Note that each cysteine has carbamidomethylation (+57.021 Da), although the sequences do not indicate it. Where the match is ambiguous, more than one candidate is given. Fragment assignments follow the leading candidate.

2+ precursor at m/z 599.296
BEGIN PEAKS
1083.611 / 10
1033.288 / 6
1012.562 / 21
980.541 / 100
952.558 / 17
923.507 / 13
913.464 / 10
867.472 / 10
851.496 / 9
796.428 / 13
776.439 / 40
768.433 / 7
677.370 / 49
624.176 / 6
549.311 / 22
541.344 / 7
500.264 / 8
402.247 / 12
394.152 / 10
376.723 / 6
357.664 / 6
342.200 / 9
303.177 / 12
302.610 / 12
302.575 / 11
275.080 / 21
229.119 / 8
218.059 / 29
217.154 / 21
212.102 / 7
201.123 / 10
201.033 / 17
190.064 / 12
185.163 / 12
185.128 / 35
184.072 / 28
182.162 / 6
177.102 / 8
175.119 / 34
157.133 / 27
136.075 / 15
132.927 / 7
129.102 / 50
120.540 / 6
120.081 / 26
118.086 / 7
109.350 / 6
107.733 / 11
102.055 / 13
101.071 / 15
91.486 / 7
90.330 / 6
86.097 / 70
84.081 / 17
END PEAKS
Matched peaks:
- 175.119: y1 +R
- 303.177: y2 +Q
- 402.247: y3 +V
- 549.311: y4 +F
- 677.370: y5 +Q
- 776.439: y6 +V
- 923.507: y7 +F
- 980.541: y8 +G
- 218.059: b2 +GC
- 275.080: b3 +G
- 190.064: a2
- 101.071: immonium Q
- 120.081: immonium F
Best candidate: GCGFVQFVQR (very strong)
Mods: only the fixed ones; Monoisotopic mass: 1196.5761 Da; Protein match: RRM domain-containing protein (ASPBRDRAFT_137633, A0A1L9U4K3); Protein's organism: Aspergillus brasiliensis; Precursor neutral mass: 1196.577 Da

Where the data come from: Organism: Aspergillus brasiliensis CBS 101740. The sample: strain: CBS 101740; material: conidia; treatment: untreated control; dose: 0 J/cm2. Protein cleavage by trypsin. Analysis was carried out on Q Exactive HF.